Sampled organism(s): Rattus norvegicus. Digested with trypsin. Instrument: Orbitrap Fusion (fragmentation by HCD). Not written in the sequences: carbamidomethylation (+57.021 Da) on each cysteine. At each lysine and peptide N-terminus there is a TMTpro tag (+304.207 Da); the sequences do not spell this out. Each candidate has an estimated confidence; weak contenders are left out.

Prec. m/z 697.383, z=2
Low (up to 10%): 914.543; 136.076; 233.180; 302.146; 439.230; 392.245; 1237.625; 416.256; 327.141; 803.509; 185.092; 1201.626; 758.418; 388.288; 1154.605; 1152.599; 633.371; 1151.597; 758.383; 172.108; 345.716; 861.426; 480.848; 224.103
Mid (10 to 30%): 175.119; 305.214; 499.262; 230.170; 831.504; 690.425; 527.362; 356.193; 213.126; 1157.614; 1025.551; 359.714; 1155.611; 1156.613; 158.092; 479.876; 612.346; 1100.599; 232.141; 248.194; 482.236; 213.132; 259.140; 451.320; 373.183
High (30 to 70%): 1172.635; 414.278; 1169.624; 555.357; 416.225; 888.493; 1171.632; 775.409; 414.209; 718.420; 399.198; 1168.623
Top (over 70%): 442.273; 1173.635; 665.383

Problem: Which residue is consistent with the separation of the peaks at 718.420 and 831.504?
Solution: The match is leucine or isoleucine (L/I): gap 113.084, residue mass 113.084.

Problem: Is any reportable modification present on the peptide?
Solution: Yes. What should be reported: oxidation on M5.

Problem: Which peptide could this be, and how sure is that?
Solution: HIYLM[Oxidation]PSGR (prob. 0.99)

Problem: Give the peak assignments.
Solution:
136.076,immonium Y
158.092,y1-NH3
175.119,y1
232.141,y2
302.146,y3-NH3
305.214,cleaved tag
399.198,y4-NH3
414.278,a1
416.225,y4
416.256,b4 2+
442.273,b1
499.262,y5-CH4SO
527.362,a2
555.357,b2
612.346,y6-CH4SO
665.383,p-CH4SO 2+
690.425,a3
718.420,b3
775.409,y7-CH4SO
803.509,a4
831.504,b4
888.493,y8-CH4SO
914.543,b5-CH4SO
1201.626,b8-H2O

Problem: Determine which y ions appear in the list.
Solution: y1, y2 and y4.

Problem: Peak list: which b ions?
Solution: b1, b2, b3 and b4.